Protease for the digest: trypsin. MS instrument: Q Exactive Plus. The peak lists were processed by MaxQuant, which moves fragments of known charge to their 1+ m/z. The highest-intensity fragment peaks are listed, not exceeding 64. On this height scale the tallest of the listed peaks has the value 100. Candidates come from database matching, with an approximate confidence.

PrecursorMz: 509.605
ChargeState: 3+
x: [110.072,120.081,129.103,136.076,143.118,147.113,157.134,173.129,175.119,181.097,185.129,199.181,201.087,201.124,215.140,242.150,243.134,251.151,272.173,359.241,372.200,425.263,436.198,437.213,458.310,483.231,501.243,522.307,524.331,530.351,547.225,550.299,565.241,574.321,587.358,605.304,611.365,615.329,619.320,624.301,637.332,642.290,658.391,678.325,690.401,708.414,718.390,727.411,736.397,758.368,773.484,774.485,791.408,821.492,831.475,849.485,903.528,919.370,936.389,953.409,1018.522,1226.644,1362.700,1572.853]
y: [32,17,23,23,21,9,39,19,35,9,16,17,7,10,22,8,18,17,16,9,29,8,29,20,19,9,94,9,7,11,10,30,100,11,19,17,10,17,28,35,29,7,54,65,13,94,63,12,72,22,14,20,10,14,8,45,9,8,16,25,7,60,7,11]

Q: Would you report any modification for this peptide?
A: Yes, it bears oxidation on M12.

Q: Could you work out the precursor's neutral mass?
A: From (m/z − 1.00728) × 3 we get 1525.793 Da.

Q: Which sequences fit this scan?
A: GELHLSVLIENM(ox)R - 99%

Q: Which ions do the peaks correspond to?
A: 110.07 (imm(H)), 175.12 (y1), 372.20 (y3-CH4SO), 436.20 (y3), 437.21 (b4), 501.24 (y4-CH4SO), 522.31 (a5), 547.23 (y4-H2O), 550.30 (b5), 565.24 (y4), 619.32 (b6-H2O), 637.33 (b6), 678.33 (y5), 718.39 (b7-H2O), 727.41 (y6-CH4SO), 736.40 (b7), 791.41 (y6), 821.49 (a8), 831.48 (b8-H2O), 849.49 (b8)

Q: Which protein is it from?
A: Large ribosomal subunit assembly factor BipA (typA, A0A427KKT3), residues 362 to 374; it is shared, with other genes numbering 1.

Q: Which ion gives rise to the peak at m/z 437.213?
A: m/z: 437.213 | Ion: b4 | Description: the first 4 residues (GELH), charge 1+

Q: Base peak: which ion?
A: m/z 565.241 is y4: the last 4 residues (ENMR), charge 1+.